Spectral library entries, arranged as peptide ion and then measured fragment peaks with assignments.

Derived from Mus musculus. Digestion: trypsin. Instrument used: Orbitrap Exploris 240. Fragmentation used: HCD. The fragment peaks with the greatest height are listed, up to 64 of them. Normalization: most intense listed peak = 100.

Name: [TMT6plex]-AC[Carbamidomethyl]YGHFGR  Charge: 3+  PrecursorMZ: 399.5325
110.071: 100 "H immonium" | 112.087: 3 "R-NH3 immonium" | 115.086: 3 | 116.016: 15 | 116.070: 2 |
119.049: 2 | 120.081: 10 "F immonium" | 133.043: 9 "C(cam) immonium" | 136.076: 69 "Y immonium" | 150.066: 1 |
158.092: 9 "y1-NH3" | 167.092: 9 "internal GH-CO" | 172.108: 3 | 175.119: 20 "y1" | 177.102: 1 "internal FG-CO" |
178.061: 2 | 195.087: 10 "internal GH" | 205.097: 3 "internal FG" | 215.114: 8 "y2-NH3" | 217.125: 2 |
230.170: 10 "intact tag" | 231.122: 1 | 232.140: 19 "y2" | 235.119: 1 | 257.139: 4 "internal HF-CO" |
258.637: 21 "y4 2+" | 269.629: 3 | 273.212: 5 "a1" | 285.134: 6 "internal HF" | 287.148: 4 "y5 2+" |
296.106: 3 | 301.207: 21 "b1" | 318.233: 17 | 324.146: 2 | 342.156: 3 "internal GHF" |
344.171: 2 | 358.151: 1 "internal YGH" | 360.167: 1 "y6-NH3 2+" | 362.182: 8 "y3-NH3" | 370.228: 7 |
376.275: 5 | 379.208: 64 "y3" | 389.193: 1 | 395.696: 8 | 409.694: 2 "b5 2+" |
433.242: 19 "a2" | 448.695: 3 "y7 2+" | 460.235: 2 | 461.237: 60 "b2" | 499.240: 3 "y4-NH3" |
516.267: 21 "y4" | 533.292: 2 | 556.365: 1 | 573.289: 21 "y5" | 590.313: 1 |
596.306: 16 "a3" | 624.301: 16 "b3" | 637.333: 2 | 641.328: 1 | 653.327: 6 "a4" |
681.322: 35 "b4" | 681.372: 1 | 736.351: 6 "y6" | 896.380: 3 "y7"
Match confidence: very high

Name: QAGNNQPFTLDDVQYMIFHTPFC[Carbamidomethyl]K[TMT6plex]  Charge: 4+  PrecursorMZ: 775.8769
110.071: 28 "H immonium" | 120.081: 18 "F immonium" | 136.076: 13 "Y immonium" | 155.081: 4 | 187.108: 5 |
187.144: 10 "internal TL-CO" | 215.139: 6 "internal TL" | 217.133: 14 "internal PF-CO" | 228.134: 4 "internal VQ" | 230.170: 10 "intact tag" |
239.114: 11 "b3-H2O" | 243.109: 8 "internal NQ" | 245.128: 7 "internal PF" | 251.622: 4 | 269.088: 4 |
285.135: 11 "internal FH" | 292.129: 6 "internal QY" | 295.111: 6 "internal YM" | 307.138: 4 | 328.166: 11 "internal PFT-H2O" |
344.145: 7 "internal LDD" | 346.176: 9 "internal PFT" | 371.167: 4 "b4" | 376.276: 14 "y1" | 380.120: 4 |
386.182: 7 "internal FHT" | 423.169: 6 "internal QYM" | 445.194: 5 "internal TLDD" | 451.157: 9 | 467.200: 4 "b5-H2O" |
468.183: 11 "b5-NH3" | 473.328: 10 | 485.209: 7 "b5" | 500.765: 9 "y6-H2O 2+" | 502.237: 6 |
509.770: 4 "y6 2+" | 536.306: 17 "y2" | 545.802: 5 | 562.189: 5 | 574.291: 5 "internal PFTLD" |
579.214: 12 | 583.304: 4 "y7 2+" | 595.258: 11 "b6-H2O" | 596.241: 21 "b6-NH3" | 602.345: 4 |
613.268: 14 "b6" | 658.886: 9 | 683.374: 7 "y3" | 689.314: 9 "internal PFTLDD" | 691.434: 5 |
708.421: 4 | 743.938: 4 | 777.892: 4 "y10-H2O 2+" | 780.427: 100 "y4" | 786.898: 4 "y10 2+" |
800.957: 4 | 837.448: 6 | 842.419: 6 "y11-NH3 2+" | 857.982: 4 | 881.475: 32 "y5" |
1000.522: 5 "y6-H2O" | 1018.534: 15 "y6" | 1165.603: 13 "y7" | 1278.688: 4 "y8"
Match confidence: very high

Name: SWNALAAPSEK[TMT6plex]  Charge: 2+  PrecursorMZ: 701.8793
110.071: 10 | 112.087: 2 | 132.081: 2 | 136.075: 3 | 158.092: 3 |
159.091: 5 "W immonium" | 173.149: 2 | 175.119: 6 | 176.159: 2 | 186.087: 4 |
187.086: 2 | 188.159: 2 | 230.170: 32 "intact tag" | 246.123: 6 "a2" | 258.145: 2 |
274.118: 11 "b2" | 299.171: 3 "internal NAL" | 301.129: 2 | 301.206: 2 | 309.119: 2 |
327.145: 2 | 331.217: 4 | 345.204: 2 | 358.228: 2 | 359.212: 11 |
372.166: 2 "internal WNA" | 376.275: 18 "y1" | 388.161: 7 "b3" | 416.234: 2 | 429.266: 2 |
432.265: 3 | 440.231: 2 | 441.187: 2 "b4-H2O" | 442.249: 3 | 459.198: 9 "b4" |
460.260: 21 | 463.307: 3 | 473.328: 8 | 477.286: 9 | 487.271: 4 |
487.306: 2 "y2-H2O" | 505.318: 6 "y2" | 516.297: 3 | 527.260: 3 | 544.292: 13 |
555.300: 2 | 560.323: 32 | 570.307: 10 | 573.319: 4 | 588.318: 100 |
592.349: 5 "y3" | 615.330: 2 | 616.361: 2 | 644.357: 5 | 657.415: 3 |
673.408: 21 | 674.365: 2 | 689.402: 48 "y4" | 705.408: 2 | 760.439: 20 "y5" |
831.476: 17 "y6" | 919.505: 3 | 944.561: 5 "y7" | 1015.597: 2 "y8"
Match confidence: very high